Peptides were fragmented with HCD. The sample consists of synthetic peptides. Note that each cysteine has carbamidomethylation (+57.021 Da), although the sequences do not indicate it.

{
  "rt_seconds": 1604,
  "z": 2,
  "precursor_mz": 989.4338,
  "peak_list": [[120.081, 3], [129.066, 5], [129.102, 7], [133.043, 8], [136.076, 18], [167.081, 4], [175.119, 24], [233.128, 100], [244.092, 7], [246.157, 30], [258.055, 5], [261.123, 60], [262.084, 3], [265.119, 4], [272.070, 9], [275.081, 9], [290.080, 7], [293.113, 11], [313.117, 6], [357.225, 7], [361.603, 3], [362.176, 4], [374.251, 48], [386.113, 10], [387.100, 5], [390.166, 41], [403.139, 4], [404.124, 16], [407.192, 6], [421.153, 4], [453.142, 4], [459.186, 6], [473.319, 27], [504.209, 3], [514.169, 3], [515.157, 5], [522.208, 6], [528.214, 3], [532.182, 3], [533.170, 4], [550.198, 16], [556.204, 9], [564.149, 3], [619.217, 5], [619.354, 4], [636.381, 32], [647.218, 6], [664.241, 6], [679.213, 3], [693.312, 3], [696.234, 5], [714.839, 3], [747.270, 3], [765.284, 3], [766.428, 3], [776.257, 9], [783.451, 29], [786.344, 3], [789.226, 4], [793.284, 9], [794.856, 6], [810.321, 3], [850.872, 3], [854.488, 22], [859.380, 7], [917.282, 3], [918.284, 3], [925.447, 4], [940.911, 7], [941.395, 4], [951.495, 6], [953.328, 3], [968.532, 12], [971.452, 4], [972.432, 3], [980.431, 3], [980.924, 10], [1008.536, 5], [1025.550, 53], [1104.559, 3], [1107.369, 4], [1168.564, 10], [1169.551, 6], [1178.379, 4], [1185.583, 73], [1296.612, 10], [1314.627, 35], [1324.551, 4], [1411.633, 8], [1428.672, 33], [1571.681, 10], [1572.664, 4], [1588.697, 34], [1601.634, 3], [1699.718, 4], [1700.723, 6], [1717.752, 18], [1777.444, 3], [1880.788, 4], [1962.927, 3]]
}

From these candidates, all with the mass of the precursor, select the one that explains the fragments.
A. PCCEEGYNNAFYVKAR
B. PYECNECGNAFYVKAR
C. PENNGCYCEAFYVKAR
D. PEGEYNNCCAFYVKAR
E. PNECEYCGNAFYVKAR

B
b and y ion matches: 10 for A, 23 for B, 9 for C, 9 for D and 14 for E.

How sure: 0.99
Peak labels: imm(F) 120.081 | imm(C(cam)) 133.043 | imm(Y) 136.076 | y1 175.119 | a2 233.128 | int(NE) 244.092 | y2 246.157 | b2 261.123 | int(EC-CO) 262.084 | int(YE-CO) 265.119 | int(EC-H2O) 272.070 | int(CN) 275.081 | int(EC) 290.080 | int(YE) 293.113 | y3-NH3 357.225 | y3 374.251 | int(ECN-H2O) 386.113 | b3 390.166 | int(CGNA) 403.139 | int(ECN) 404.124 | int(YEC) 453.142 | y4 473.319 | b4-H2O 532.182 | int(ECNE) 533.170 | b4 550.198 | y5-NH3 619.354 | y5 636.381 | b5-NH3 647.218 | b5 664.241 | y12++ 714.839 | a6 765.284 | y6-NH3 766.428 | b6-NH3 776.257 | y6 783.451 | y13-NH3++ 786.344 | b6 793.284 | y13++ 794.856 | y7 854.488 | y14++ 859.380 | y15++ 940.911 | y8 968.532 | prec-H2O++ 980.431 | prec-NH3++ 980.924 | y9-NH3 1008.536 | y9 1025.550 | y10-NH3 1168.564 | b10-NH3 1178.379 | y10 1185.583 | y11-H2O 1296.612 | y11 1314.627 | y12-NH3 1411.633 | y12 1428.672 | y13-NH3 1571.681 | y13 1588.697 | y14-NH3 1700.723 | y14 1717.752